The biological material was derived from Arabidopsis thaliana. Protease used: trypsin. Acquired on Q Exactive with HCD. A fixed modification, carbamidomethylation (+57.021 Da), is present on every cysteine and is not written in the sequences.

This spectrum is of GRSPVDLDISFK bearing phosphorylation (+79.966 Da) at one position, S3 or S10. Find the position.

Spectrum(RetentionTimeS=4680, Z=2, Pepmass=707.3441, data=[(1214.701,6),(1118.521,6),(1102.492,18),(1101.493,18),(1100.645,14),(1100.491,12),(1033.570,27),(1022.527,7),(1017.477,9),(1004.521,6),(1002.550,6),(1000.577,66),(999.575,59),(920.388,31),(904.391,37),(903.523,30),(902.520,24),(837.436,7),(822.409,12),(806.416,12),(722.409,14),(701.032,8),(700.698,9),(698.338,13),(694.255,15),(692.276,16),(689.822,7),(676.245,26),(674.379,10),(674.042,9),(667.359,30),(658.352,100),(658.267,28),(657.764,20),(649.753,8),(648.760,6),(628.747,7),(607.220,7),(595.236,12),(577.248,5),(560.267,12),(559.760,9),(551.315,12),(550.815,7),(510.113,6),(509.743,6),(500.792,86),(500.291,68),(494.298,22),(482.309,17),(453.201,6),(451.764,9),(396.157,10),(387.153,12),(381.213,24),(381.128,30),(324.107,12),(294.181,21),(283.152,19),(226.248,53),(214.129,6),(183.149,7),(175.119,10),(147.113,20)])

Answer: S3 (GRS(ph)PVDLDISFK). The modification must be on S3, not on S10, to fit b3 at 381.128, y3 at 381.213 and b8 at 920.388.

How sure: 0.99
Annotated peaks: y1 = 147.11, b2 = 214.13, b3-H3PO4 = 283.15, y2 = 294.18, b3 = 381.13, y3 = 381.21, y4 = 494.30, b5 = 577.25, prec-H3PO4++ = 658.35, b6 = 692.28, prec-H2O++ = 698.34, y6 = 722.41, b8-H3PO4 = 822.41, y7 = 837.44, b8 = 920.39, b10-H3PO4 = 1022.53, b10-H2O = 1102.49